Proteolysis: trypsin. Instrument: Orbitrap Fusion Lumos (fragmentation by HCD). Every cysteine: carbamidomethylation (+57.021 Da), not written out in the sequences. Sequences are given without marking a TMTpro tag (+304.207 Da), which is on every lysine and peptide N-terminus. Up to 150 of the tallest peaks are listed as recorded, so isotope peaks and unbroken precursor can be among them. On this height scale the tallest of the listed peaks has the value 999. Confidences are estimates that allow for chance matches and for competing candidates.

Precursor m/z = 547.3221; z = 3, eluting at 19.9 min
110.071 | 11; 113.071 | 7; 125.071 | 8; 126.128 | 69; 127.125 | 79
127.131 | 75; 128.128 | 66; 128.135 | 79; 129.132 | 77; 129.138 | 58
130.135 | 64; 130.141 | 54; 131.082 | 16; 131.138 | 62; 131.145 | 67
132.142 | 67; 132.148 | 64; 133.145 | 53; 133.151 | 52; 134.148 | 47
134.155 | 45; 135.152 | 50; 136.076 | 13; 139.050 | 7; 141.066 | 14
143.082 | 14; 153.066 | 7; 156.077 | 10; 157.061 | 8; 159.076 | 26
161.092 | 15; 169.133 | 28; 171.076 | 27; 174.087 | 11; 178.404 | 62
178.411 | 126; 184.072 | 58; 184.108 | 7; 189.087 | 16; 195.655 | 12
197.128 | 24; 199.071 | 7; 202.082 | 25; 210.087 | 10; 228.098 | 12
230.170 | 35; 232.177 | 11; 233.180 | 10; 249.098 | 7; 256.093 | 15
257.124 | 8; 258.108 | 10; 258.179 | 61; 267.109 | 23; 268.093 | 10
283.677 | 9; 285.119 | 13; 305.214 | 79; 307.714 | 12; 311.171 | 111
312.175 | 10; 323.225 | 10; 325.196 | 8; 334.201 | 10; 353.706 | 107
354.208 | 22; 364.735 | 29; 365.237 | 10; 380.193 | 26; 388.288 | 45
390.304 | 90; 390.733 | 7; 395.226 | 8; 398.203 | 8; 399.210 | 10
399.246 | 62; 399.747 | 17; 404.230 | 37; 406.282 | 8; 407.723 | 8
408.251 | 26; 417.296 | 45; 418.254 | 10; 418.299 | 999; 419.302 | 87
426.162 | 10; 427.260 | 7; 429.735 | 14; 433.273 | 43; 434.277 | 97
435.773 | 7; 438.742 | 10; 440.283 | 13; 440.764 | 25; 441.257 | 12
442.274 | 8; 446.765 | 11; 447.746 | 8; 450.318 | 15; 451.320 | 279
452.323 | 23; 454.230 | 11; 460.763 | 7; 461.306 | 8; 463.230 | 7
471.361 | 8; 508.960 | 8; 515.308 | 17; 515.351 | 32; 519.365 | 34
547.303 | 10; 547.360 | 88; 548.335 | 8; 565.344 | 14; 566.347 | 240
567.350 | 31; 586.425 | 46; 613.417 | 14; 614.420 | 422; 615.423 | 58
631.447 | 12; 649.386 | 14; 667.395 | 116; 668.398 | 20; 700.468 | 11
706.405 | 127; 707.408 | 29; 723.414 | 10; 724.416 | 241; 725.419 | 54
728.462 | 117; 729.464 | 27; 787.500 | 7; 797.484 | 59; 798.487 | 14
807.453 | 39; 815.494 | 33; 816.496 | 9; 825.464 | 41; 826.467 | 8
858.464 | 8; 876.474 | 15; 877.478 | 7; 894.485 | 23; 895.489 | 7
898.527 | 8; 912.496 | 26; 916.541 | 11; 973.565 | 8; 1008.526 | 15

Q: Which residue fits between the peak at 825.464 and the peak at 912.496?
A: Delta = 87.032; match: serine (S) (residue mass 87.032).

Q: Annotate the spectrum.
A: 126.128 reporter, 127.125 reporter, 127.131 reporter, 128.128 reporter, 128.135 reporter, 129.132 reporter, 129.138 reporter, 130.135 reporter, 130.141 reporter, 131.082 internal TG-CO, 131.138 reporter, 131.145 reporter, 132.142 reporter, 132.148 reporter, 133.145 reporter, 133.151 reporter, 134.148 reporter, 134.155 reporter, 135.152 reporter, 141.066 internal TG-H2O, 159.076 internal TG, 161.092 internal ST-CO, 169.133 internal PV-CO, 171.076 internal ST-H2O, 174.087 internal NS-CO, 184.072 internal NS-H2O, 189.087 internal ST, 197.128 internal PV, 202.082 internal NS, 283.677 y2^2+, 305.214 cleaved tag, 311.171 internal PVN, 312.175 internal PVN isotope, 325.196 y3-H2O^2+, 334.201 y3^2+, 353.706 y4-H2O^2+, 354.208 y4-H2O^2+ isotope, 390.304 a1, 398.203 internal PVNS, 404.230 y5-H2O^2+, 418.299 b1, 419.302 b1 isotope, 447.746 y6-H2O^2+, 451.320 y1, 452.323 y1 isotope, 515.351 b2, 548.335 y2-H2O, 566.347 y2, 567.350 y2 isotope, 586.425 a3, 614.420 b3, 615.423 b3 isotope, 649.386 y3-H2O, 667.395 y3, 668.398 y3 isotope, 700.468 a4, 706.405 y4-H2O, 707.408 y4-H2O isotope, 724.416 y4, 725.419 y4 isotope, 728.462 b4, 729.464 b4 isotope, 787.500 a5, 797.484 b5-H2O, 798.487 b5-H2O isotope, 807.453 y5-H2O, 815.494 b5, 816.496 b5 isotope, 825.464 y5, 826.467 y5 isotope, 894.485 y6-H2O, 895.489 y6-H2O isotope, 898.527 b6-H2O, 912.496 y6, 916.541 b6, 973.565 b7, 1008.526 y7-H2O

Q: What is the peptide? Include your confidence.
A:
* IPVNSTGTDK (0.99)

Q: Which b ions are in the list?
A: b1, b2, b3, b4, b5, b6 and b7.

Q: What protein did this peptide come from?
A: Maternal embryonic leucine zipper kinase (MELK, Q14680), residues 482 to 491.

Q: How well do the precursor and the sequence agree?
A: Calculated m/z 547.3219 implies an error of +0.4 ppm.